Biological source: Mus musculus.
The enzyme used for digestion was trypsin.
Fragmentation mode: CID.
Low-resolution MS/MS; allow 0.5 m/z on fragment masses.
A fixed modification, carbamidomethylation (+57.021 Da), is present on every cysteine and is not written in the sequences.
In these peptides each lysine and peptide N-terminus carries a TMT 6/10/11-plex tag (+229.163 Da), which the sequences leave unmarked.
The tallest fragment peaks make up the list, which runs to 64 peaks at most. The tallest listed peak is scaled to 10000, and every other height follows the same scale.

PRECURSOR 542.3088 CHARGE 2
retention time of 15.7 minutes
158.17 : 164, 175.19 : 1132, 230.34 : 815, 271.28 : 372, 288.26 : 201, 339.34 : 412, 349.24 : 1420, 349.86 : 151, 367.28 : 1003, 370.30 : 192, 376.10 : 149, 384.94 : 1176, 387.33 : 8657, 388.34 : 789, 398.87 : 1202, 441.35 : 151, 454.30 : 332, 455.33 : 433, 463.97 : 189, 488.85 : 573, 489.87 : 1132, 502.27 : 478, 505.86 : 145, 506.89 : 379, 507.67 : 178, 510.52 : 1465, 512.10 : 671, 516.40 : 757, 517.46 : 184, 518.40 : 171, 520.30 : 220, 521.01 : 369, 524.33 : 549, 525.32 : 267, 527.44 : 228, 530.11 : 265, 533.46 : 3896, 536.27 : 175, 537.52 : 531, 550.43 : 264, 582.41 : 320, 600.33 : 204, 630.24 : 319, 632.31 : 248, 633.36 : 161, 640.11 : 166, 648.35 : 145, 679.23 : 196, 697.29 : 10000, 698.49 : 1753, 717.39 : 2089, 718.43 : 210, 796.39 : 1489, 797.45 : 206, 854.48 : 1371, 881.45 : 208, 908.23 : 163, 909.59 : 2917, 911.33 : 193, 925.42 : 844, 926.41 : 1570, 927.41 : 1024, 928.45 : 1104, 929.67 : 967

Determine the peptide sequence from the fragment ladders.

A neutral mass of 1082.603 Da follows from the precursor at m/z 542.3088 with charge 2+.

Reading from the C-terminal end, the y series starts at water plus a proton (19.018):
y1 175.19: +156.17 = R
y2 288.26: +113.07 = L/I
y3 387.33: +99.07 = V
y4 502.27: +114.94 = D
y6 717.39: +215.12 = a mass that would fit N + T, or Q + S
From the last y ion up to MH+: 366.22 = H with the terminal +229.16

b series, reading in from the N-terminus, initial value a proton (1.007):
b1 367.28: +366.27 = H with the terminal +229.16
b2 454.30: +87.02 = S
b3 582.41: +128.11 = Q
b4 697.29: +114.88 = D
b5 796.39: +99.10 = V
b6 909.59: +113.20 = L/I
From the final b ion to the full peptide (MH+, water subtracted): 156.01 = R

The sequence assigned to this spectrum is HSQDVLR, and its computed mass is 1082.604 Da. The mass differences alone cannot distinguish L from I.

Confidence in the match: 99%
Interpreted peaks: 175.19 -> y1+, 271.28 -> y2-NH3+, 288.26 -> y2+, 339.34 -> a1+, 349.24 -> b4++, 367.28 -> b1+, 387.33 -> y3+, 388.34 -> y3+ isotope, 398.87 -> b5++, 454.30 -> b2+, 502.27 -> y4+, 533.46 -> parent-H2O++, 582.41 -> b3+, 697.29 -> b4+, 698.49 -> b4+ isotope, 717.39 -> y6+, 718.43 -> y6+ isotope, 796.39 -> b5+, 797.45 -> b5+ isotope, 909.59 -> b6+